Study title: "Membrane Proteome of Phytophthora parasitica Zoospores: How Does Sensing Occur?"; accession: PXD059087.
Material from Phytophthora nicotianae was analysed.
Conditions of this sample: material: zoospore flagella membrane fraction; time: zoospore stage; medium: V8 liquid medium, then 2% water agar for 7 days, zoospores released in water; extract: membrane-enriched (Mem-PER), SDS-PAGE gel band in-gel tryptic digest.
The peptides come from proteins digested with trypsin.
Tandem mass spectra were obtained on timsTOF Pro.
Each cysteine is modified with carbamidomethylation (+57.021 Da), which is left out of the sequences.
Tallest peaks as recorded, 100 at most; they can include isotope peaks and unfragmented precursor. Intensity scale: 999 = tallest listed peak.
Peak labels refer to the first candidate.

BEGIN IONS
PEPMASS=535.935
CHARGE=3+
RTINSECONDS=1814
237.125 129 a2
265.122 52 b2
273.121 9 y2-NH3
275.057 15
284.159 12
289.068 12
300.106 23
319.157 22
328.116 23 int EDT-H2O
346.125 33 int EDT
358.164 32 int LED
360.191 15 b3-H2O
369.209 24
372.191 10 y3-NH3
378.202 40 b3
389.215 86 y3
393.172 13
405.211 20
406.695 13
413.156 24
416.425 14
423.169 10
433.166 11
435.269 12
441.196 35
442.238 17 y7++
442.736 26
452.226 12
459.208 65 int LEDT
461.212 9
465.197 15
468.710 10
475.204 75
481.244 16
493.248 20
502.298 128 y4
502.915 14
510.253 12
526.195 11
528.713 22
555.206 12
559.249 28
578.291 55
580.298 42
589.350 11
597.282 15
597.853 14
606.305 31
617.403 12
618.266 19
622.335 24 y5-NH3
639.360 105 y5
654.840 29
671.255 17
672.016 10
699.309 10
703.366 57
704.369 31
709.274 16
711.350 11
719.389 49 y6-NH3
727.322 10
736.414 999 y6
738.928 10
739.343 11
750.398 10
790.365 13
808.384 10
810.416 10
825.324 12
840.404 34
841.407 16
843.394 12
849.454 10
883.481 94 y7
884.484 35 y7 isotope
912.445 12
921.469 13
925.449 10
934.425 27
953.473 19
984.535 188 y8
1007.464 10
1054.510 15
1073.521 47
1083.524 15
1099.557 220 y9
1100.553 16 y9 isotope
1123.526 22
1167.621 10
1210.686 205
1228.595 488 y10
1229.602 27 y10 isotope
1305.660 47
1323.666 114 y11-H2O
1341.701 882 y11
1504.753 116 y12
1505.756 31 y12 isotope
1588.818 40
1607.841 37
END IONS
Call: TYLEDTFPHLVDR
Certainty: 99%
Lower-ranked matches: none close
Matched intensity: 71%
Bond coverage: 10 of 12
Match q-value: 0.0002
Measured neutral mass: 1604.783 Da
Residues whose order the peaks leave open: V11-R13